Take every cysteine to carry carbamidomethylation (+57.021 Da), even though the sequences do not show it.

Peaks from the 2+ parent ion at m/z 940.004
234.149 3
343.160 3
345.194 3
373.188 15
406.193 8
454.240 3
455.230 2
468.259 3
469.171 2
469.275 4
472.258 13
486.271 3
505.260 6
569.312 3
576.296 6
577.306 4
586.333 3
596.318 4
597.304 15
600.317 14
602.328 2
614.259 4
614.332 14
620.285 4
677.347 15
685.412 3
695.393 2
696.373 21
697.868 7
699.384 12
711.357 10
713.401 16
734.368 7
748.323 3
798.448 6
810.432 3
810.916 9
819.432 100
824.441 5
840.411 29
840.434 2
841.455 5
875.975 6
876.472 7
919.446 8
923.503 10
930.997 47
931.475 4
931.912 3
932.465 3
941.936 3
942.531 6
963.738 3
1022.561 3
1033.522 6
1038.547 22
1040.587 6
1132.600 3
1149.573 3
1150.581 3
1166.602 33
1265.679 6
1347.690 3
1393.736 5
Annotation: 234.15 = y2 | 406.19 = y4 | 505.26 = y5 | 576.30 = y6 | 677.35 = y7 | 840.41 = y8 | 1038.55 = y10 | 1166.60 = y11 | 1265.68 = y12 | 1393.74 = y13 | 819.43 = y15^2 | 875.98 = y16^2 | 486.27 = b4 | 614.33 = b5 | 713.40 = b6 | 841.46 = b7 | 1149.57 = y11-NH3 | 810.43 = y15-H2O^2 | 810.92 = y15-NH3^2 | 468.26 = b4-H2O | 596.32 = b5-H2O | 597.30 = b5-NH3 | 695.39 = b6-H2O | 696.37 = b6-NH3 | 824.44 = b7-NH3 | 923.50 = b8-NH3 | 1022.56 = b9-NH3 | 586.33 = a5 | 931.00 = precursor-H2O^2 | 343.16 = AVDG internal | 373.19 = PFQ internal | 472.26 = PFQV internal | 600.32 = PFQVQ internal | 699.38 = PFQVQV internal | 876.47 = y16^2 13C | 1150.58 = y11-NH3 13C
Putative peptide: QLPFQVQVVYTAVDGSK, 0.99
Mods: none | Elemental formula: C86H135N21O26 | Calculated mass: 1877.9887 Da | Bond coverage: 12 of 16

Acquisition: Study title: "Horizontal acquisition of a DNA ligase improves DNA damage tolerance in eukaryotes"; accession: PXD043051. The specimen is from Adineta vaga. Recorded for this sample: material: whole animal soluble protein extract. Proteins were cut into peptides with trypsin. These spectra were measured on timsTOF Pro.